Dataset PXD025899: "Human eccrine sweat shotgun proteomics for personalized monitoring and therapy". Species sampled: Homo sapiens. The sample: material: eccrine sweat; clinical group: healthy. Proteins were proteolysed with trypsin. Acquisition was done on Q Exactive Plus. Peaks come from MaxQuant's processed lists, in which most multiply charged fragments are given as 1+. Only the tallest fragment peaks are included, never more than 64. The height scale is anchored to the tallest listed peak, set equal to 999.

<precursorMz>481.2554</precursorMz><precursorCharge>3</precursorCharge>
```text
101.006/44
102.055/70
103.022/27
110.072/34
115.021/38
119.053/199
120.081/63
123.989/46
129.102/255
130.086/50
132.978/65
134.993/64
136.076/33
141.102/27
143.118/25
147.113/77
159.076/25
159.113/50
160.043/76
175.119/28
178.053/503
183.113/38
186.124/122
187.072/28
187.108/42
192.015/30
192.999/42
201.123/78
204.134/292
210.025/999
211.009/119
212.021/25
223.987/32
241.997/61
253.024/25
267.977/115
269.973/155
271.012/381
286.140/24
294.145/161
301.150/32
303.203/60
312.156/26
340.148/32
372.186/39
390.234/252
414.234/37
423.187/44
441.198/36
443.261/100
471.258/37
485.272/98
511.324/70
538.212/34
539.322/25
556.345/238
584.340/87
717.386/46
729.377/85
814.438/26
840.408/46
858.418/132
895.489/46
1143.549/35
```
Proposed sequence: LGKDAVEDLE[-18.0106]SVGK (possible, 45%) / LGKDAVED[-18.0106]LESVGK (possible, 40%)
Protein: Dermcidin (DCD, P81605)
Neutral mass: 1440.744 Da
Peak labels, assuming the first:
```text
101.006/44 (?)
102.055/70 (imm(E))
103.022/27 (?)
110.072/34 (?)
115.021/38 (?)
119.053/199 (?)
120.081/63 (?)
123.989/46 (?)
129.102/255 (y1-H2O)
130.086/50 (y1-NH3)
132.978/65 (?)
134.993/64 (?)
136.076/33 (?)
141.102/27 (b3-H2O 2+)
143.118/25 (a2)
147.113/77 (y1)
159.076/25 (?)
159.113/50 (?)
160.043/76 (?)
175.119/28 (?)
178.053/503 (?)
183.113/38 (?)
186.124/122 (y2-H2O)
187.072/28 (?)
187.108/42 (y2-NH3)
192.015/30 (?)
192.999/42 (?)
201.123/78 (?)
204.134/292 (y2)
210.025/999 (?)
211.009/119 (?)
212.021/25 (?)
223.987/32 (?)
241.997/61 (?)
253.024/25 (?)
267.977/115 (?)
269.973/155 (?)
271.012/381 (?)
286.140/24 (DAV internal)
294.145/161 (LE[-18.0106]S-H2O internal)
301.150/32 (GKD internal)
303.203/60 (y3)
312.156/26 (LE[-18.0106]S internal)
340.148/32 (DLE[-18.0106] internal)
372.186/39 (GKDA internal)
390.234/252 (y4)
414.234/37 (b4)
423.187/44 (?)
441.198/36 (?)
443.261/100 (?)
471.258/37 (?)
485.272/98 (b5)
511.324/70 (?)
538.212/34 (?)
539.322/25 (?)
556.345/238 (a6)
584.340/87 (b6)
717.386/46 (?)
729.377/85 (y7)
814.438/26 (?)
840.408/46 (y8-H2O)
858.418/132 (y8)
895.489/46 (?)
1143.549/35 (y11)
```